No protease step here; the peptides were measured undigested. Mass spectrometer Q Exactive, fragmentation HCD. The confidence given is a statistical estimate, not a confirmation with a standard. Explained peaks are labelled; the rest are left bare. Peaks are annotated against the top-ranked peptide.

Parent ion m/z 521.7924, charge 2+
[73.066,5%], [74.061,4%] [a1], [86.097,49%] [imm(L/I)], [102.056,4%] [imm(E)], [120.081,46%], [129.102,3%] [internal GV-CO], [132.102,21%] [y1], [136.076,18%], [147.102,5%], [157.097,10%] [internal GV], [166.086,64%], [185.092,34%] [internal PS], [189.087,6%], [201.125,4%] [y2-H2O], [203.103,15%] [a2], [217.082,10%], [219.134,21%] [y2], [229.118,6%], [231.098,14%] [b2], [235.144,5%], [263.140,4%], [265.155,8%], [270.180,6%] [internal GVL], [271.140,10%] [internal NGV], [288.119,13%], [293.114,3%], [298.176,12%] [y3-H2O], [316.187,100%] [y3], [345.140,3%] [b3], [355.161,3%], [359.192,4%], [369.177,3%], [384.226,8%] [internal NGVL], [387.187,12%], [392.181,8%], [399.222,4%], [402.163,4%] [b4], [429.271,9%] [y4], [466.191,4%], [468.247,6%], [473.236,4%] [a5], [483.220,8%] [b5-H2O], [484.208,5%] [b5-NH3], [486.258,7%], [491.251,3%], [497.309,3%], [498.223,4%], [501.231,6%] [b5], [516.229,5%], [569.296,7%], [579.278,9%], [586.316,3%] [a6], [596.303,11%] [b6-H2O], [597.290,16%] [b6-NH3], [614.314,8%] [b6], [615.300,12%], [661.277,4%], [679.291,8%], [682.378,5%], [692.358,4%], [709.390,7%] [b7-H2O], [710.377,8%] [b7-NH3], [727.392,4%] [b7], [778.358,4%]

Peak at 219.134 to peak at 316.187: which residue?
The residue matching the gap of 97.053 is proline (P), residue mass 97.053.

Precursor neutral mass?
The neutral mass is 1041.570 Da, from (m/z − 1.00728) × 2.

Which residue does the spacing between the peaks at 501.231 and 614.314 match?
The residue mass of leucine or isoleucine (L/I) is 113.084, which matches the gap of 113.083.

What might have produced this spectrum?
TENGVLLPSL 0.99

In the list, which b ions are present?
b2, b3, b4, b5, b6 and b7.

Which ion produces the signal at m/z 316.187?
The signal at m/z 316.187 corresponds to y3, namely the last 3 residues (PSL), charge 1+.

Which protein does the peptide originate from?
Negative elongation factor B (NELFB, Q8WX92), residues 35 to 44.

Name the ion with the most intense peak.
The ion at m/z 316.187 is y3, corresponding to the last 3 residues (PSL), charge 1+.